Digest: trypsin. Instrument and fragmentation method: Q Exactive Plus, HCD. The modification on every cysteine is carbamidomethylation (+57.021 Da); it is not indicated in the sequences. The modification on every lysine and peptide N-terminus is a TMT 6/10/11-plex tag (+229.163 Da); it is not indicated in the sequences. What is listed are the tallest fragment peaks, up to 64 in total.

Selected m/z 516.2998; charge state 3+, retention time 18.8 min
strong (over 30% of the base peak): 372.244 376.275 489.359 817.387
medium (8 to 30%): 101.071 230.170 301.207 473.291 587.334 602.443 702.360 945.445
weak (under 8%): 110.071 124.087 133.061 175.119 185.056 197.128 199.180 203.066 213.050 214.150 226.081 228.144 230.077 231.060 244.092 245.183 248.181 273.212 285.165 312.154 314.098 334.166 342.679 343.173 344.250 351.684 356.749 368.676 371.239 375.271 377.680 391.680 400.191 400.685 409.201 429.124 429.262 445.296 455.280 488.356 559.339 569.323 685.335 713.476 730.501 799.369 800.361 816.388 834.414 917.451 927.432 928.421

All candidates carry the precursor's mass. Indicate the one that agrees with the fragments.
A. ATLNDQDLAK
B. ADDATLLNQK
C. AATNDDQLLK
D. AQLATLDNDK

Chosen: C (AATNDDQLLK). Compare the matched b and y ions: 2 for A, 3 for B, 12 for C and 3 for D.

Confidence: very high
Fragment assignments: 101.07 [imm Q], 203.07 [int DD-28], 230.08 [int ND], 230.17 [whole tag], 231.06 [int DD], 244.09 [int DQ], 245.18 [y2^2], 273.21 [a1], 301.21 [b1], 344.25 [a2], 372.24 [b2], 376.28 [y1], 445.30 [a3], 455.28 [b3-18], 473.29 [b3], 489.36 [y2], 559.34 [a4], 569.32 [b4-18], 587.33 [b4], 602.44 [y3], 685.34 [b5-17], 702.36 [b5], 713.48 [y4-17], 730.50 [y4], 799.37 [b6-18], 800.36 [b6-17], 817.39 [b6], 917.45 [a7], 927.43 [b7-18], 928.42 [b7-17], 945.45 [b7]